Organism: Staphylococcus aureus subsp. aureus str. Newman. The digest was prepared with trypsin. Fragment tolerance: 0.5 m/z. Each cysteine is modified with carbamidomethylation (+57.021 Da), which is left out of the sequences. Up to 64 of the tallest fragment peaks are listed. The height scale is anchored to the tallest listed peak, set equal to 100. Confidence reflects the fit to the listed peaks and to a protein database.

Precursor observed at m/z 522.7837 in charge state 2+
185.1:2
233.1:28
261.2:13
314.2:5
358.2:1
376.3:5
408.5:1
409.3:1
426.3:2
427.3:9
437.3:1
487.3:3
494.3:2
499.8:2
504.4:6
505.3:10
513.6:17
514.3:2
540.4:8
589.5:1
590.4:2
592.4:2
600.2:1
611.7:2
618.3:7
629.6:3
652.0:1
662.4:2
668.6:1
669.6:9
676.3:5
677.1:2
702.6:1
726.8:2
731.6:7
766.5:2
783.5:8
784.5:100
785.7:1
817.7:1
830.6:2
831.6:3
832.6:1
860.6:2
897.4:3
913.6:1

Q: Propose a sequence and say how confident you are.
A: FIDELIER[+10.0083]
Confidence: high

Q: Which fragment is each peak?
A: y1 = 185.1, y2 = 314.2, y3 = 427.3, y4 = 540.4, y5 = 669.6, y6 = 784.5, y7 = 897.4, b2 = 261.2, b3 = 376.3, b4 = 505.3, b5 = 618.3, b6 = 731.6, y6-18 = 766.5, b4-18 = 487.3, a2 = 233.1, precursor-18^2 = 513.6

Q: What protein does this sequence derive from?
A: ATP-dependent helicase/nuclease subunit A (addA, A6QFH8), residues 752 to 759.

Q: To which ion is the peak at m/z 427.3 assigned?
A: That's y3 at m/z 427.3, in other words the last 3 residues (IER), charge 1+.